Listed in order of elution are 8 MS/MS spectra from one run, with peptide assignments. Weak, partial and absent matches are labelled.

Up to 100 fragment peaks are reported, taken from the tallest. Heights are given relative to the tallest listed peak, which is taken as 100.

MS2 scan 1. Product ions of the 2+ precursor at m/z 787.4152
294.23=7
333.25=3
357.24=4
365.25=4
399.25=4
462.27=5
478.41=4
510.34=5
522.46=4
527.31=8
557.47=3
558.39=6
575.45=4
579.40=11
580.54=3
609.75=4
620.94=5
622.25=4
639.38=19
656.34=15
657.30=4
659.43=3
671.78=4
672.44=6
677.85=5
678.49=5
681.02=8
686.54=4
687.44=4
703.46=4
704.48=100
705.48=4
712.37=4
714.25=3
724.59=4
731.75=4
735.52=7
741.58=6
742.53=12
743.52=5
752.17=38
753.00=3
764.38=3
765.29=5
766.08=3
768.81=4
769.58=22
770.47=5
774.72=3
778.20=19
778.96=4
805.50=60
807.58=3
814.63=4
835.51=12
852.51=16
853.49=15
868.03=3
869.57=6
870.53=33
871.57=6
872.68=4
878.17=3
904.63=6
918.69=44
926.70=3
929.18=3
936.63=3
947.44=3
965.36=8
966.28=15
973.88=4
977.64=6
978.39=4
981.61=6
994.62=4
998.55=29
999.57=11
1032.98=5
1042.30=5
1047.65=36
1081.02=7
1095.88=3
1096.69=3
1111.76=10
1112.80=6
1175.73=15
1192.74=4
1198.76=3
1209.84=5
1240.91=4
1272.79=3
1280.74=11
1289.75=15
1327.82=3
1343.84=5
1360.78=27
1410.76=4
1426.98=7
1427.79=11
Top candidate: (cam)-GVANQELTPELAFK
Assignment confidence: likely, 65%
Alternatives: something else - unlikely, 35%
Ions assigned: y(2) 294.23, y(3) 365.25, b(4) 399.25, y(4) 478.41, b(5)-17 510.34, b(5) 527.31, y(10)-18(2+) 579.40, b(6)-17 639.38, b(6) 656.34, b(6) iso1 657.30, y(12)(2+) 681.02, y(6)-18 686.54, y(6) 704.48, y(6) iso1 705.48, b(7) 769.58, b(7) iso1 770.47, y(7) 805.50, b(8)-18 852.51, b(8) 870.53, b(8) iso1 871.57, y(8) 918.69, y(9) 1047.65, y(10) 1175.73, b(11)-17 1192.74, y(11)-17 1272.79, b(12) 1280.74, y(11) 1289.75, y(12)-17 1343.84, y(12) 1360.78, b(13)-17 1410.76, b(13) 1427.79

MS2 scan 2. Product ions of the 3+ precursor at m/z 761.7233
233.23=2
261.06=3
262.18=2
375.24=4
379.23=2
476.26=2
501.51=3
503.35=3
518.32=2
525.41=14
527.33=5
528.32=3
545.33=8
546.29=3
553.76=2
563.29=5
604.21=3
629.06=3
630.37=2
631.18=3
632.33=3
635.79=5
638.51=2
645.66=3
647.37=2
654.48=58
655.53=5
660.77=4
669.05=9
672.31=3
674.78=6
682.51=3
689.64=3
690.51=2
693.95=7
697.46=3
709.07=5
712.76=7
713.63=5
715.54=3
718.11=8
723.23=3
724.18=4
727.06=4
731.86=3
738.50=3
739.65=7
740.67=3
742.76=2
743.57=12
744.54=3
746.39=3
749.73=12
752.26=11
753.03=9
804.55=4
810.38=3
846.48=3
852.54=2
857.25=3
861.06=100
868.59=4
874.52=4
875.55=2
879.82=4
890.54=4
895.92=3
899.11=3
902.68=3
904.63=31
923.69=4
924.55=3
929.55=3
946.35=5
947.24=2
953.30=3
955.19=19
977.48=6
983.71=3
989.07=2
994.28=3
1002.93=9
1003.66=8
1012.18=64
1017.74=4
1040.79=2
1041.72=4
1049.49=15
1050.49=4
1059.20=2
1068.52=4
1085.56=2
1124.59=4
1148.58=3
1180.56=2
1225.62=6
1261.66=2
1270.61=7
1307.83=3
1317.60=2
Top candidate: LFNTSPVFSQIPGPNH(cam)VESR
Assignment confidence: possible, 55%
Alternatives: LFNTSPVFSQIPGPNHVE(cam)SR - unlikely, 15%; something else - unlikely, 30%
Ions assigned (top candidate): b(2) 261.06, b(3) 375.24, b(4) 476.26, y(9)(2+) 525.41, b(5)-18 545.33, b(5) 563.29, y(19)-18(3+) 718.11, b(14)(2+) 743.57, y(15)(2+) 861.06, y(16)(2+) 904.63, y(17)(2+) 955.19, y(18)(2+) 1012.18, y(9) 1049.49, y(9) iso1 1050.49

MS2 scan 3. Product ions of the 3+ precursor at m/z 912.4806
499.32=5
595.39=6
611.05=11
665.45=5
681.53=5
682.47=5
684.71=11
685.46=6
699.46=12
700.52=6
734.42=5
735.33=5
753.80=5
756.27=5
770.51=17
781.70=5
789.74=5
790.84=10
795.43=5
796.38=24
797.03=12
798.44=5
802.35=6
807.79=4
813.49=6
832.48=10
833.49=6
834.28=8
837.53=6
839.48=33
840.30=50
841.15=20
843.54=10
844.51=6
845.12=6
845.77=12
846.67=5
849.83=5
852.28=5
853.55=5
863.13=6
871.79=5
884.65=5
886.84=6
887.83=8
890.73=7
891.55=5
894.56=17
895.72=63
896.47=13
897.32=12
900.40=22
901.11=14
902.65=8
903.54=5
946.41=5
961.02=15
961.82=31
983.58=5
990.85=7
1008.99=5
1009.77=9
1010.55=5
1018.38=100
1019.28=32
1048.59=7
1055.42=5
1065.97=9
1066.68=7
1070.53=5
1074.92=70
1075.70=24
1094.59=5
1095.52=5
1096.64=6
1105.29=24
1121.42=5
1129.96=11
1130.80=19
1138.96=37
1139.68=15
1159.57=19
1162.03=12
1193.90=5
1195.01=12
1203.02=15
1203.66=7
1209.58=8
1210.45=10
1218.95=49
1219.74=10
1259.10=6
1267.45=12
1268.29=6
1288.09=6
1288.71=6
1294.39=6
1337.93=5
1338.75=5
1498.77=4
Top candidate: SLEQQLNIEPITFPEKGVDRYEK via the M+2 peak
Assignment confidence: probable, 95%
Formula: C122H193N31O40
Monoisotopic mass: 2732.4021 Da
Protein: YhaN AAA domain-containing protein (NWMN_1735, A0A0H3K8Z9)
Organism: Staphylococcus aureus
Ions assigned: y(4) 595.39, y(10)(2+) 611.05, y(11)(2+) 684.71, b(6) 699.46, b(6) iso1 700.52, b(7)-18 795.43, b(7)-17 or y(20)-18(3+) 796.38, b(14)-18(2+) 797.03, b(7) 813.49, y(14)(2+) 840.30, y(16)(2+) 961.02, y(17)(2+) 1018.38, b(9) 1055.42, y(18)(2+) 1074.92, y(19)(2+) 1138.96, y(20)(2+) 1203.02, y(21)(2+) 1267.45

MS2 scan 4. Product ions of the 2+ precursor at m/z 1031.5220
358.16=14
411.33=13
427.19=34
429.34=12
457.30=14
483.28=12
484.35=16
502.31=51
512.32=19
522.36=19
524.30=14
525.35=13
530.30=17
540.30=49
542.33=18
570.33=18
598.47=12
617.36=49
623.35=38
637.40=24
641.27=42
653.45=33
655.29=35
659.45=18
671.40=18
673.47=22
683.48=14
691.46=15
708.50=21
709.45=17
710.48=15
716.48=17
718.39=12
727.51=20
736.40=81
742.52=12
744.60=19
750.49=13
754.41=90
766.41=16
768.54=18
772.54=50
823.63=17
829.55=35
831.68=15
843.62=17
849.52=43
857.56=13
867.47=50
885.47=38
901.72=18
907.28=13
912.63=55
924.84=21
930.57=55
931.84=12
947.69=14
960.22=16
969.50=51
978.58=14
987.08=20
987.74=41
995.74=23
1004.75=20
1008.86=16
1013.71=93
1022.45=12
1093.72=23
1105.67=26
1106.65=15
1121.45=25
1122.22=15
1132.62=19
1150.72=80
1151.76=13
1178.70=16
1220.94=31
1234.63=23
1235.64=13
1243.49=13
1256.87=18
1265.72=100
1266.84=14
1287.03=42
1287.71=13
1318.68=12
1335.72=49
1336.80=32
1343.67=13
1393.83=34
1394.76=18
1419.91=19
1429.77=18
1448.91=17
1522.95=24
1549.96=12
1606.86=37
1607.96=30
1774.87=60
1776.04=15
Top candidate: (+26)-AAEELEKDGYSVEVIDLR
Assignment confidence: possible, 45%
Alternatives: something else - possible, 55%
Ions assigned: b(4) 427.19, a(5) 512.32, b(5)-18 522.36, b(5) 540.30, y(6) 744.60, y(7) 843.62, y(8) 930.57, y(16)(2+) 947.69, b(9) 969.50, precursor-18(2+) 1022.45, y(9) 1093.72, b(10) or y(10)-18 1132.62, y(10) 1150.72, y(10) iso1 1151.76, y(11) 1265.72, y(11) iso1 1266.84, b(12) 1318.68, y(12) 1393.83, y(12) iso1 1394.76, b(13)-18 1429.77, y(13) 1522.95, b(16) 1774.87, b(16) iso1 1776.04

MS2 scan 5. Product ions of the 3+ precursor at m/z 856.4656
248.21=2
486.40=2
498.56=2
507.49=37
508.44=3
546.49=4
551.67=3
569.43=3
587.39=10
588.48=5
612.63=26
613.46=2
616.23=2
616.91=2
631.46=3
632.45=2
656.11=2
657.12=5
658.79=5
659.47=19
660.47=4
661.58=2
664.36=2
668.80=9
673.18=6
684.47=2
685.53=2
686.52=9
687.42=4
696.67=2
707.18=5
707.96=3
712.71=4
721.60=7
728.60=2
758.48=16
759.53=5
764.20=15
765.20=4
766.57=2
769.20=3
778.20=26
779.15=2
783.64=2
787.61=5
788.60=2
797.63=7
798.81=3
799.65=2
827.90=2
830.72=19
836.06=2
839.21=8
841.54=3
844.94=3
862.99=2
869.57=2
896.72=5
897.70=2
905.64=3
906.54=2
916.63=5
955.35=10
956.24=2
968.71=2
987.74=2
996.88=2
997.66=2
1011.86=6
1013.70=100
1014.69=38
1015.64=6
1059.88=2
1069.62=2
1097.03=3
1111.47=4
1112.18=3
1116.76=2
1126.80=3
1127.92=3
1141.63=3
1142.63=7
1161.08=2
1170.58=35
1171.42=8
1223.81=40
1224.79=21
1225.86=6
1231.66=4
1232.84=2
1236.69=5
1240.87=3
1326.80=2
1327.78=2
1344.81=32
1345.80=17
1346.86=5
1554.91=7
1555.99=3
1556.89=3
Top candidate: PMGPYIVTKDELPLPENVNIVTK
Assignment confidence: confident, 99%
Formula: C117H191N27O35S
Monoisotopic mass: 2566.3717 Da
Protein: Uncharacterized protein SAV0968 (SAV0968, Q99VC2)
Organism: Staphylococcus aureus
Ions assigned: y(9)(2+) 507.49, y(11)(2+) 612.63, b(6) 659.47, b(6) iso1 660.47, y(12)(2+) or y(18)-18(3+) 668.80, b(13)(2+) 721.60, b(7) 758.48, b(7) iso1 759.53, b(14)(2+) 778.20, y(7) 787.61, y(7) iso1 788.60, b(8)-18 841.54, y(16)(2+) 905.64, y(8) 916.63, y(17)(2+) 955.35, b(18)(2+) 997.66, y(18)(2+) 1011.86, y(9) 1013.70, y(9) iso1 1014.69, y(10) 1126.80, y(21)(2+) 1170.58, y(11) 1223.81, y(11) iso1 1224.79, b(11) 1231.66, b(11) iso1 1232.84, b(12)-17 1327.78, b(12) 1344.81, b(12) iso1 1345.80, b(14) 1554.91, b(14) iso1 1555.99

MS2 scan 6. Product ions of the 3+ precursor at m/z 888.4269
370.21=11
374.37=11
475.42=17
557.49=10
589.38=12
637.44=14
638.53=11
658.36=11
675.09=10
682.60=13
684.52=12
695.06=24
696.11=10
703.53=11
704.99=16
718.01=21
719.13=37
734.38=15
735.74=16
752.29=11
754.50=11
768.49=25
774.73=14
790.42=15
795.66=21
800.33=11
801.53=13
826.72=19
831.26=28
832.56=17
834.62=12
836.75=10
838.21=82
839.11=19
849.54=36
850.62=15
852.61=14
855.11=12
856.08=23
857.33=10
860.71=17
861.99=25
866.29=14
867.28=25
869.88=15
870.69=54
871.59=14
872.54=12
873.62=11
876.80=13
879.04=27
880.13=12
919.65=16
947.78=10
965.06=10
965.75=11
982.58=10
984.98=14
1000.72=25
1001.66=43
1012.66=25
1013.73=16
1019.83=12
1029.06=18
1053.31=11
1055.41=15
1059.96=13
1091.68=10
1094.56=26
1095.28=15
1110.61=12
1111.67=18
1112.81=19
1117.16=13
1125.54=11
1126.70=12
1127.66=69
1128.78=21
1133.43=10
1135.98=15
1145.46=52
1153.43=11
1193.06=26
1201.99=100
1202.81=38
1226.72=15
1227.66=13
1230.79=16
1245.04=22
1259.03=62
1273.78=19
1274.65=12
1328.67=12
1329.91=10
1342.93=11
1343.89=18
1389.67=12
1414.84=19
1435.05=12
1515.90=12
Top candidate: IFPAVHYSMGGLYVDYDQMTNIK via the M+1 peak
Assignment confidence: confident, 98%
Formula: C122H180N28O35S2
Monoisotopic mass: 2661.2607 Da
Protein: succinate dehydrogenase (sdhA, A0A0H3K851)
Organism: Staphylococcus aureus
Ions assigned: y(3) 374.37, y(4) 475.42, b(12)(2+) or a(6) 637.44, b(13)(2+) 719.13, y(6) 734.38, y(12)(2+) 752.29, b(14)(2+) 768.49, y(7) 849.54, y(7) iso1 850.62, b(17)(2+) 965.06, y(8) 1012.66, y(8) iso1 1013.73, b(18)(2+) 1029.06, b(19)(2+) 1094.56, y(9)-17 1110.61, y(9) 1127.66, y(9) iso1 1128.78, b(20)(2+) 1145.46, y(20)(2+) 1153.43, y(21)(2+) or b(21)(2+) 1201.99, y(10) 1226.72, y(10) iso1 1227.66, b(22)(2+) 1259.03, b(12) 1273.78, b(12) iso1 1274.65, y(11) 1389.67

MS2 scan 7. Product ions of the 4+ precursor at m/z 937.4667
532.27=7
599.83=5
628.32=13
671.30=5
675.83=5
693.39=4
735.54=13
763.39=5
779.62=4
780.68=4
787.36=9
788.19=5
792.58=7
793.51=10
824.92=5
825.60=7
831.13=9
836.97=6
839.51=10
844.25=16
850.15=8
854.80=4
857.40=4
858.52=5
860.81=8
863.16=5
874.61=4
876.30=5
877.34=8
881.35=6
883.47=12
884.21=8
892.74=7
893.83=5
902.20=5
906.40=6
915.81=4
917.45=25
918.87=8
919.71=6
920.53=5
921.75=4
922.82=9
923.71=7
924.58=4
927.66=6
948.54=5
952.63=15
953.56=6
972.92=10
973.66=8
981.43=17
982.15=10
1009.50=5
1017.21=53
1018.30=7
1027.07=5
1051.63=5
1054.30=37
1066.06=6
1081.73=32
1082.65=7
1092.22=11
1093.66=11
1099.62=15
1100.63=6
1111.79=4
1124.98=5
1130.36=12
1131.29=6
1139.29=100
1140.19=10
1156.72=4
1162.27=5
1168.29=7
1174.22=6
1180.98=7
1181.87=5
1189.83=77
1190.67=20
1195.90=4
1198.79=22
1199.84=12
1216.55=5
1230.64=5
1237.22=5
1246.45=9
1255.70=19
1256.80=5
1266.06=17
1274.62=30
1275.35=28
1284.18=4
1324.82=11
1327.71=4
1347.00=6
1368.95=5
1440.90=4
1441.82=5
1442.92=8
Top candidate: IMTEHLNIFVGLTDEAQNAEIMIEKEEDQKEK via the M+1 peak
Assignment confidence: confident, 99%
Formula: C161H261N41O57S2
Monoisotopic mass: 3744.8226 Da
Protein: DNA-directed RNA polymerase subunit alpha (rpoA, A6QJ66)
Organism: Staphylococcus aureus
Ions assigned: b(11)(2+) 628.32, b(13)(2+) 735.54, b(7) 839.51, y(22)(3+) 850.15, y(23)(3+) 883.47, y(15)(2+) 917.45, b(8) 952.63, b(8) iso1 953.56, y(16)(2+) 981.43, y(17)(2+) 1017.21, y(18)(2+) 1081.73, b(9) 1099.62, b(9) iso1 1100.63, y(19)(2+) 1139.29, y(20)(2+) 1189.83, b(10) 1198.79, b(10) iso1 1199.84, y(21)(2+) 1246.45, b(11) 1255.70, b(11) iso1 1256.80, y(22)(2+) 1274.62, b(12) 1368.95

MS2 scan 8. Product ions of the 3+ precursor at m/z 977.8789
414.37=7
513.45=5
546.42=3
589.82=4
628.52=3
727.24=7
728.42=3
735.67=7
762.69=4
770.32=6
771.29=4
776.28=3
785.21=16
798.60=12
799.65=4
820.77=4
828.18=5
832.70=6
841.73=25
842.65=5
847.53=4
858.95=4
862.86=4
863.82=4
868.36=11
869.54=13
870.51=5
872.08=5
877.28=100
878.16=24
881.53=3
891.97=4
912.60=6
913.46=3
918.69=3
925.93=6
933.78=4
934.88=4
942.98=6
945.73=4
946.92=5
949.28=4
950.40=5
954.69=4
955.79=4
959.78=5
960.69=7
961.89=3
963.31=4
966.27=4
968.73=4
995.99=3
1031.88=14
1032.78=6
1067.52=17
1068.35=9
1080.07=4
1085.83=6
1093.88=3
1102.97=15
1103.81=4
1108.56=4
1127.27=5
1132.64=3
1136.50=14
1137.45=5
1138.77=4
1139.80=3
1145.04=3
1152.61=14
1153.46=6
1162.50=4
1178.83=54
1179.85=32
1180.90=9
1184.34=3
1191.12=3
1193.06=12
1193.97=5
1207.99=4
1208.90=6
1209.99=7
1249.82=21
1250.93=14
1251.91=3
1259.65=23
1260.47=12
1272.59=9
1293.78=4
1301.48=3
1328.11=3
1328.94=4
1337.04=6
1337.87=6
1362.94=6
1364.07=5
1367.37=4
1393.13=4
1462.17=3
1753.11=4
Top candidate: VDKHSTGGVGDTTTLVLAPLVAAVDVPVAK via the M+1 peak
Assignment confidence: confident, 99%
Formula: C130H220N34O42
Monoisotopic mass: 2929.6124 Da
Protein: Pyrimidine-nucleoside phosphorylase (pdp, Q99SC3)
Organism: Staphylococcus aureus
Ions assigned: y(4) 414.37, y(5) 513.45, b(16)(2+) 785.21, y(8) 798.60, y(8) iso1 799.65, b(17)(2+) 841.73, b(18)-18(2+) or b(18)-17(2+) 868.36, y(9) 869.54, y(9) iso1 870.51, b(18)(2+) 877.28, b(9) 881.53, y(10) 968.73, b(21)(2+) 1031.88, b(22)(2+) 1067.52, b(23)(2+) 1102.97, b(12)-18 1136.50, b(12)-18 iso1 1137.45, b(24)(2+) 1152.61, y(12) 1178.83, y(12) iso1 1179.85, y(13) 1249.82, y(13) iso1 1250.93, b(26)(2+) 1259.65, y(14) 1362.94, y(14) iso1 1364.07, b(18) 1753.11

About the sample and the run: Biological source: Staphylococcus aureus subsp. aureus str. Newman. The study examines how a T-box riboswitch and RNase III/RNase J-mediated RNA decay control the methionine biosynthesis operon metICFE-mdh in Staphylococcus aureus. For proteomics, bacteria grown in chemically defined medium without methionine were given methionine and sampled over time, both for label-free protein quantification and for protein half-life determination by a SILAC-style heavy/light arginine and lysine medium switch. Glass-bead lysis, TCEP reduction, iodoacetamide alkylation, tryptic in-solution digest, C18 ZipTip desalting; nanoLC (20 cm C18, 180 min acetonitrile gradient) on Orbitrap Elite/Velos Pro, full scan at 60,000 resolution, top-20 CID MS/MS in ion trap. Conditions of this sample: strain: Newman; material: cells; medium: chemically defined medium without methionine; treatment: methionine addition after methionine deprivation; dose: 10 mM methionine; time: 240 min after methionine addition; method: Orbitrap Elite, label-free. Digestion was done with trypsin. Spectra were acquired by CID fragmentation. Fragment masses are of low resolution, good to about 0.5 m/z.